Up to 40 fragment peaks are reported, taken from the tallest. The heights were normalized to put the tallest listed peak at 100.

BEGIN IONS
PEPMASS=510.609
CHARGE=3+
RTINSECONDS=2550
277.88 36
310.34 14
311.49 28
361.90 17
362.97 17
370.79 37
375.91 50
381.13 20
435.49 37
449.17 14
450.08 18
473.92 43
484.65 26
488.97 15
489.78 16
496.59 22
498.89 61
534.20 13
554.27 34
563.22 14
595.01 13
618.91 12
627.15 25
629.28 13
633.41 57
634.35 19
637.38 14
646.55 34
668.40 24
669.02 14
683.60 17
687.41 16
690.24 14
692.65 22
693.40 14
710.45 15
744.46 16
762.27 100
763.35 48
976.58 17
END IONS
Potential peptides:
1) [+57.0215]-RKPDTIEVQQMK (45%)
2) RK[+57.0215]PDTIEVQQMK (35%)
3) RKPD[+57.0215]TIEVQQMK (10%)
Precursor neutral mass: 1528.805 Da
Identified fragments under the best match: 762.27: y6 | 498.89: b8 2+ | 633.41: y5 | 375.91: b9 3+ or b6-H2O 2+ | 763.35: y6 13C | 277.88: y2 or b4 2+ | 554.27: b4 | 627.15: b10 2+ | 692.65: b11 2+ | 634.35: y5 13C | 976.58: y8 | 489.78: b8-H2O 2+ | 488.97: y8 2+ | 637.38: b5-H2O | 449.17: b7 2+ | 563.22: b9 2+ | 534.20: y4 | 595.01: y10 2+

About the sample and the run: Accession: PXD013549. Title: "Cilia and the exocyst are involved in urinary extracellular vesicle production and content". Source organism: Canis lupus familiaris. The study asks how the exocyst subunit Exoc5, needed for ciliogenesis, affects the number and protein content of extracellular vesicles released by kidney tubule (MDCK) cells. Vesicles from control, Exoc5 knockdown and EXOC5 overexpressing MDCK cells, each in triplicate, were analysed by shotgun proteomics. Conditions of this sample: strain: MDCK; material: extracellular vesicles from conditioned medium; medium: MEM with 5% exosome-depleted FBS; extract: ultracentrifugation pellet, tryptic digest. Proteins were proteolysed with trypsin. Spectrometer: LTQ Orbitrap Elite. The fragment scans are low resolution (about ±0.5 m/z).